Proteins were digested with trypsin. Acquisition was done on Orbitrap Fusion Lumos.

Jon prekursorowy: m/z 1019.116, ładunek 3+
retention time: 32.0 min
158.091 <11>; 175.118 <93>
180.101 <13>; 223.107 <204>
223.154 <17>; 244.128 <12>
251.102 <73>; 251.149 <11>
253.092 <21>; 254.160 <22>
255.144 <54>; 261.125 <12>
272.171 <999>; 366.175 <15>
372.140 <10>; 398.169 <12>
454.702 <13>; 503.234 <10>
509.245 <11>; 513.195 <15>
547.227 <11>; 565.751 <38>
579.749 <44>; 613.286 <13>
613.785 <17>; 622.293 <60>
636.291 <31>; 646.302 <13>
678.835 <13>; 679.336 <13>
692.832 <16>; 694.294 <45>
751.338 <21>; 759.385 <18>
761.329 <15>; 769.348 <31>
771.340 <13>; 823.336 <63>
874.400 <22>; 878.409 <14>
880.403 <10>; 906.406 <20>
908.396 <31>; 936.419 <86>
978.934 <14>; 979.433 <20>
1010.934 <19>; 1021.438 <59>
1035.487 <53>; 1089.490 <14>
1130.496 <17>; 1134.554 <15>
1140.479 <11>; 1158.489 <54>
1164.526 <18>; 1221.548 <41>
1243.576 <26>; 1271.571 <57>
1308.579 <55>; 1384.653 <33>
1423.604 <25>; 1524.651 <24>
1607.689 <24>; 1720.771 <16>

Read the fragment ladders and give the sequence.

A neutral mass of 3054.326 Da follows from the precursor at m/z 1019.116 with charge 3+.

Beginning at water plus a proton (19.018), read the y ions from the C-terminus:
y1 175.118: +156.100 = R
y2 272.171: +97.053 = P
y4 547.227: +275.056 = possibly C(+57.02) + D
y5 694.294: +147.067 = F
y6 823.336: +129.042 = E
y7 936.419: +113.083 = L/I
y8 1035.487: +99.068 = V
y9 1164.526: +129.039 = E
y10 1221.548: +57.022 = G
y11 1308.579: +87.031 = S
y12 1423.604: +115.025 = D
y13 1524.651: +101.047 = T
End of the y ladder to MH+: 1530.68 = an unread stretch

b series, read from the N-terminus, beginning at a proton (1.007):
b2 251.102: +250.095 = possibly S + Y
b3 398.169: +147.067 = F
b4 513.195: +115.026 = D
b6 769.348: +256.153 = possibly K + Q
b7 906.406: +137.058 = H
b8 1021.438: +115.032 = D
b9 1158.489: +137.051 = H
b10 1271.571: +113.082 = L/I
b11 1384.653: +113.082 = L/I

Between the cleavages of b 1384.653 and y 1524.651, by the precursor mass: 147.04 = M(+15.99)

Combined: <gap 250.095>FD<gap 256.153>HDHLLM[Oxidation]TDSGEVLEF<gap 275.056>PR. These steps give only the mass of each gap. Mass does not tell L from I, so L stands for either.

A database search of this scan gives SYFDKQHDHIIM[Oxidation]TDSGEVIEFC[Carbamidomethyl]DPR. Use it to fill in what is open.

250.095: SY, 250.095 by calculation
256.153: KQ, 256.154 by calculation
275.056: C[Carbamidomethyl]D, 275.058 by calculation
The whole peptide comes to 3054.349 Da, against 3054.326 measured.

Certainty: high
Annotation: 158.091 y1-NH3+, 175.118 y1+, 223.107 a2+, 223.154 HI-CO internal, 244.128 DK internal, 251.102 b2+, 251.149 HI internal, 253.092 HD internal, 254.160 y2-H2O+, 255.144 y2-NH3+, 261.125 IM[Oxidation] internal, 272.171 y2+, 366.175 DHI internal, 398.169 b3+, 503.234 HDHI internal, 509.245 y8-H2O++, 513.195 b4+, 547.227 y4+, 579.749 b9++, 636.291 b10++, 692.832 b11++, 694.294 y5+, 751.338 b6-H2O+, 769.348 b6+, 823.336 y6+, 878.409 a7+, 906.406 b7+, 936.419 y7+, 1010.934 b17++, 1021.438 b8+, 1035.487 y8+, 1130.496 a9+, 1140.479 b9-H2O+, 1158.489 b9+, 1164.526 y9+, 1221.548 y10+, 1243.576 a10+, 1271.571 b10+, 1308.579 y11+, 1384.653 b11+, 1423.604 y12+, 1524.651 y13+, 1607.689 y14-CH4SO+, 1720.771 y15-CH4SO+